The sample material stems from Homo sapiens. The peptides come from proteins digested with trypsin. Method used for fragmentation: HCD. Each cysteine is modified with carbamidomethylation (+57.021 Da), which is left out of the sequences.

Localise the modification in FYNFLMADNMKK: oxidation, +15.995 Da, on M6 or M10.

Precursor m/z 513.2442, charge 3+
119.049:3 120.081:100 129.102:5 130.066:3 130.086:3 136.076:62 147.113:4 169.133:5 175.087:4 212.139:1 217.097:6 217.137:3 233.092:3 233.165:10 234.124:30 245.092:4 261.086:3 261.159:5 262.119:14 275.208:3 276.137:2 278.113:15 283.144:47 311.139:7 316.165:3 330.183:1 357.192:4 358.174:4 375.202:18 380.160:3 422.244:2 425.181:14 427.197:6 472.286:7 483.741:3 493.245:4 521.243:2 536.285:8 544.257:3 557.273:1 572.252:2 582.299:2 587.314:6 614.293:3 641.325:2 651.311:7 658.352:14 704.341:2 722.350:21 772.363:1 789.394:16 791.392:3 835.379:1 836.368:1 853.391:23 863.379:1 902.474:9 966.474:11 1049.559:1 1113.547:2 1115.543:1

site: M10 | peptide: FYNFLMADNM[+15.9949]KK. Compatible with y4 at 536.285, y5 at 651.311 and y6 at 722.350: M10. Not compatible: M6.

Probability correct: 0.99
Matched peaks: [(147.113, "y1"), (275.208, "y2"), (422.244, "y3"), (536.285, "y4"), (651.311, "y5"), (722.350, "y6"), (853.391, "y7"), (427.197, "y7++"), (966.474, "y8"), (483.741, "y8++"), (1113.547, "y9"), (557.273, "y9++"), (614.293, "y10++"), (311.139, "b2"), (425.181, "b3"), (572.252, "b4"), (129.102, "y1-H2O"), (130.086, "y1-NH3"), (472.286, "y4-CH4SO"), (587.314, "y5-CH4SO"), (658.352, "y6-CH4SO"), (704.341, "y6-H2O"), (789.394, "y7-CH4SO"), (835.379, "y7-H2O"), (836.368, "y7-NH3"), (902.474, "y8-CH4SO"), (582.299, "y10-CH4SO++"), (283.144, "a2"), (544.257, "a4"), (233.165, "FL-CO internal"), (234.124, "NF-CO internal"), (261.159, "FL internal"), (262.119, "NF internal"), (276.137, "M[+15.9949]K internal"), (278.113, "YN internal"), (375.202, "NFL internal"), (120.081, "imm. F"), (136.076, "imm. Y")]